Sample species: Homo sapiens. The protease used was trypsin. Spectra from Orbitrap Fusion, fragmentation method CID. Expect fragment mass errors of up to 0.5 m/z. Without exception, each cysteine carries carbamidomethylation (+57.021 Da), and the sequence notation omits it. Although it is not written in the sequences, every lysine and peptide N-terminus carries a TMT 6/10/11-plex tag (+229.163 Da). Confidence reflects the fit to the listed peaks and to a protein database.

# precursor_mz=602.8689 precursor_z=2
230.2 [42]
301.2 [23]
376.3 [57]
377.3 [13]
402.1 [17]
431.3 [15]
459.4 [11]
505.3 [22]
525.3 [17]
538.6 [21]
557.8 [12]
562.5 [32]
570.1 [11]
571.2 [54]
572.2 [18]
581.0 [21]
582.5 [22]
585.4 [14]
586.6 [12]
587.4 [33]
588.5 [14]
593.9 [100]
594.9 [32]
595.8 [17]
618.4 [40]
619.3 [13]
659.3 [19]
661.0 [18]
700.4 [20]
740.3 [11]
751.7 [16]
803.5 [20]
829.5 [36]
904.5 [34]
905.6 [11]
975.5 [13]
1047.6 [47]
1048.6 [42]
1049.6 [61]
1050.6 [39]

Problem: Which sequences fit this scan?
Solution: ATIAGGEK - high

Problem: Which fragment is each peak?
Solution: 301.2 [b1] | 376.3 [y1] | 377.3 [y1 13C] | 402.1 [b2 or y6^2+] | 505.3 [y2] | 562.5 [y3] | 593.9 [precursor-H2O^2+] | 700.4 [b6] | 803.5 [y6] | 829.5 [b7] | 904.5 [y7] | 905.6 [y7 13C]

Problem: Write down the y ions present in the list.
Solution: y1, y2, y3, y6 and y7.

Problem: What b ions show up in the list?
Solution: b1, b6 and b7.

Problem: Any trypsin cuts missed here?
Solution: It has none.

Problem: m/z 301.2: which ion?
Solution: For m/z 301.2, the assignment is b1: the first residue (A), charge 1+.